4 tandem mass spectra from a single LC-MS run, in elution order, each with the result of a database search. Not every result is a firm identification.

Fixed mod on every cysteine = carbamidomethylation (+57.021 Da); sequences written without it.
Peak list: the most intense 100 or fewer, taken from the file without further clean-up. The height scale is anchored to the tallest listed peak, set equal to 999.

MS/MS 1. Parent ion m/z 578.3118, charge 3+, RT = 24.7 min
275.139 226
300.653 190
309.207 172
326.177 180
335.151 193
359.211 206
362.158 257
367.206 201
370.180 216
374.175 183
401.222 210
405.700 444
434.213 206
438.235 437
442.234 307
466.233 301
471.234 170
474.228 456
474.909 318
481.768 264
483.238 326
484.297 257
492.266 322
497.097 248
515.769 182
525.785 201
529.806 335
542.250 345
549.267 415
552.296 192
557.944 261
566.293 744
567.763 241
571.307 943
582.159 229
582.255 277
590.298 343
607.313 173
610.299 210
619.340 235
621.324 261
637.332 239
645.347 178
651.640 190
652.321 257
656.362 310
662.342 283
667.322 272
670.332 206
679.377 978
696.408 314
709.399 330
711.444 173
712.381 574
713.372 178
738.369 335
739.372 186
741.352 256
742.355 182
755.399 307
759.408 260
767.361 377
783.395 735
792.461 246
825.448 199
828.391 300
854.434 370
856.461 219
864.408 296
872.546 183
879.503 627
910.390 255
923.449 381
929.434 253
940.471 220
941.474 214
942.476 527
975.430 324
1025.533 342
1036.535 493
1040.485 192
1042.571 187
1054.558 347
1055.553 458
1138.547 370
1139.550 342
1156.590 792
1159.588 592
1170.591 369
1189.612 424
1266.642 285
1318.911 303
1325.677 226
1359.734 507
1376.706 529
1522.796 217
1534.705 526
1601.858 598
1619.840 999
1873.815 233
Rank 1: LPDRETAASLLQAGYK
Probability: 0.99
Protein match: Prothrombin (F2, P00734) | Peptide ends: one end was not made by the enzyme
Labelled peaks:
275.14	y5-NH3++
326.18	b3
438.24	y4
471.23	b9++
549.27	y5-NH3
566.29	y5
662.34	y6-NH3
679.38	y6
712.38	b14++
783.40	b7
792.46	y7
854.43	b8
879.50	y8
923.45	b9-H2O
1036.54	b10-H2O
1054.56	b10
1055.55	b10 iso1
1522.80	y14
1601.86	y15-H2O
1619.84	y15

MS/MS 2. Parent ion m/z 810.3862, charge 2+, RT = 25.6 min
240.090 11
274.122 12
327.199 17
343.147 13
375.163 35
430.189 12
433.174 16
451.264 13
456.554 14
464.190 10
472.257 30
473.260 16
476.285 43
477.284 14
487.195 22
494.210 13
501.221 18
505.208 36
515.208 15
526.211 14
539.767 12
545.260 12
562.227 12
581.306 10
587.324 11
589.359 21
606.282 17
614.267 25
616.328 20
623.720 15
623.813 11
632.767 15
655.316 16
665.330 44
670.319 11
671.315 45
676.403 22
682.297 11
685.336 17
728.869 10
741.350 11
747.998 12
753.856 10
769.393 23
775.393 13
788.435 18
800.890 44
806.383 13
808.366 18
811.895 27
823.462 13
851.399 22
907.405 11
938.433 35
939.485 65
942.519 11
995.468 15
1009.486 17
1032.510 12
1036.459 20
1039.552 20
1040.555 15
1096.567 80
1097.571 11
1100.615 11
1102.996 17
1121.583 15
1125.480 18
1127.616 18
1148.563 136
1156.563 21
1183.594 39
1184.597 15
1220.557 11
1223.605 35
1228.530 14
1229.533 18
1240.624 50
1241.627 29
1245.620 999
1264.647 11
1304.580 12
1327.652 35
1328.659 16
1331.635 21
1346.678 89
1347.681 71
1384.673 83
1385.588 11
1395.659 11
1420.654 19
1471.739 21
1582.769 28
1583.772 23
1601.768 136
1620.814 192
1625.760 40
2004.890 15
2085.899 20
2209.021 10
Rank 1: SWTPPISNSLTCEK
Probability: 0.50
Labelled peaks:
274.12	b2
375.16	b3
665.33	y12-NH3++
769.39	b7
851.40	y7
938.43	y8
1148.56	y10
1245.62	y11
1346.68	y12
1347.68	y12 iso1

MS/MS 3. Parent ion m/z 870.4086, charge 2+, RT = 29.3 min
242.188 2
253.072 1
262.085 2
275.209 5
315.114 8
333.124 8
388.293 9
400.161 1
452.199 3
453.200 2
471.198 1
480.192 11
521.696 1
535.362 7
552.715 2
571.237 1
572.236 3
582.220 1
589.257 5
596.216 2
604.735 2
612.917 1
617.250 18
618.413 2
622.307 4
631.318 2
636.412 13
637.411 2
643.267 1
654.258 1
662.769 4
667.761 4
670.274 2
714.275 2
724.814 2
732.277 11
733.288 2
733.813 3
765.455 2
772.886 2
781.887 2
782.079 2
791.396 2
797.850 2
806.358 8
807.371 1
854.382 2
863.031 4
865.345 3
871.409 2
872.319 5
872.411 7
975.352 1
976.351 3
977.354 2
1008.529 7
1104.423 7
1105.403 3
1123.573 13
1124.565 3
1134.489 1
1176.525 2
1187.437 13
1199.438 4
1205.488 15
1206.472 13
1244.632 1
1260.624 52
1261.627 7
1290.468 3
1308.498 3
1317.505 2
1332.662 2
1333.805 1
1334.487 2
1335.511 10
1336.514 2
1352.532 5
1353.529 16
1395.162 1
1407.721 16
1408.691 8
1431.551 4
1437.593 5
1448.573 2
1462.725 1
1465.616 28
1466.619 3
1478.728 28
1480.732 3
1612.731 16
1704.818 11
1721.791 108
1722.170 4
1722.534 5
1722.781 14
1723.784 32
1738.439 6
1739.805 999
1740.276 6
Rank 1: CTAFHDNEETFLKK
Probability: 0.90
Protein match: Albumin (ALB, P02768) | Peptide ends: one end was not made by the enzyme
Labelled peaks:
262.09	b2
275.21	y2
315.11	b3-H2O
333.12	b3
388.29	y3
452.20	a4
453.20	a4 iso1
480.19	b4
535.36	y4
589.26	a5
617.25	b5
622.31	y10-NH3++
636.41	y5
637.41	y5 iso1
667.76	b11-H2O++
714.28	b6-H2O
732.28	b6
765.46	y6
781.89	y13-NH3++
1008.53	y8
1123.57	y9
1187.44	b10-H2O
1260.62	y10
1261.63	y10 iso1
1335.51	b11-NH3
1336.51	b11-NH3 iso1
1352.53	b11
1448.57	b12-NH3
1465.62	b12
1466.62	b12 iso1
1478.73	y12
1739.81	parent

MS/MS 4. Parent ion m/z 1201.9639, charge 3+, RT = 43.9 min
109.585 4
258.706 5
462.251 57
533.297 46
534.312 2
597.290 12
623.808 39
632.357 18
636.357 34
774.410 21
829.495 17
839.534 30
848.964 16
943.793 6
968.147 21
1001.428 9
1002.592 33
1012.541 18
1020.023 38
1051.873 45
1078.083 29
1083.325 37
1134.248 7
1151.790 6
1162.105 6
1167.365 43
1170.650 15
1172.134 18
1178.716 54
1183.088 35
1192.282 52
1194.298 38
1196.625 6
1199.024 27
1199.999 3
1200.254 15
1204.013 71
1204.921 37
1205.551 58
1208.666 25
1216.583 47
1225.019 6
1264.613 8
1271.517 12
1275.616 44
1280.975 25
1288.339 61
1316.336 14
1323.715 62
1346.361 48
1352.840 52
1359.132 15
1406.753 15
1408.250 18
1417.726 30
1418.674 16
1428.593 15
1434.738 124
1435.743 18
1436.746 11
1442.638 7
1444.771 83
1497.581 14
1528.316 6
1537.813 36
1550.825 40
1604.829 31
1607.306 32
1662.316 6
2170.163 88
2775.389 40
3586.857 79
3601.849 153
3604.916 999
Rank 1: unidentified

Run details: The sample analysed here came from Homo sapiens. The study asks which factors drive structural valve deterioration of bioprosthetic heart valves fixed with ethylene glycol diglycidyl ether (EGDE) instead of glutaraldehyde. Proteomes of EGDE-treated bioprosthetic valves explanted because of structural valve deterioration were compared with native aortic valves excised for calcific aortic valve disease. Leaflet tissue homogenised in T-PER with protease inhibitors, acetone precipitation, urea, DTT/iodoacetamide, trypsin digestion, C18 ZipTip desalting; nanoUHPLC C18 (Bruker Fifteen column), timsTOF Pro DDA-PASEF, positive mode. Proteolysis was carried out with trypsin.